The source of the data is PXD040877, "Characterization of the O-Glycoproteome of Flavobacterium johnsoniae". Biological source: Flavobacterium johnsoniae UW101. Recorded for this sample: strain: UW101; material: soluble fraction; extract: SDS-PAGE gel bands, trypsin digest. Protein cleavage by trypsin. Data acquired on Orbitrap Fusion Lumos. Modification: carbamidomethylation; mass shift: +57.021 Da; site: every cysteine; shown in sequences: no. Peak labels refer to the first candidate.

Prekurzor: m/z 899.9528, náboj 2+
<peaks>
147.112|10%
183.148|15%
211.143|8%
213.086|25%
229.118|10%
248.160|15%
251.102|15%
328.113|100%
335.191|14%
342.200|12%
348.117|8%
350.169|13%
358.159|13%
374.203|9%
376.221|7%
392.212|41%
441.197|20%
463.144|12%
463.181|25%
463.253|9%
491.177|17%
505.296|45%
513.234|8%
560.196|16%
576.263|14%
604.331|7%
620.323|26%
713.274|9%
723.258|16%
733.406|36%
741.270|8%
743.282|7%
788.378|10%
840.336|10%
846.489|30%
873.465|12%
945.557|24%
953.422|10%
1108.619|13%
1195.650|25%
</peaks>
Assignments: y(1) +K 147.112 | y(2) +T 248.160 | y(3) +S 335.191 | y(4) +G 392.212 | y(5) +I 505.296 | y(6) +D 620.323 | y(7) +L 733.406 | y(8) +I 846.489 | y(9) +V 945.557 | y(10) +Y 1108.619 | y(11) +S 1195.650 | b(2) +LP 211.143 | b(4) +DD 441.197 | b(8) 953.422 | y(4)-18 374.203 | a(2) 183.148 | int(PD) 213.086 | int(LD) 229.118 | int(YS) 251.102 | int(PDD) 328.113 | int(ILD) 342.200 | int(SYV) 350.169 | int(YVI) 376.221 | int(SYVI) 463.253 | int(PDDY) 491.177 | int(YSYV) 513.234 | int(PDDYSY) 741.270
Candidate: LPDDYSYVILDIGSTK, probability 99%
Mods: none; Molecular formula: C82H127N17O28; Mass error: -7.0 ppm; Matched intensity: 78%; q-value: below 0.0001; Protein's organism: Flavobacterium johnsoniae; Observed mass: 1797.891 Da; Order taken from the database: L1-P2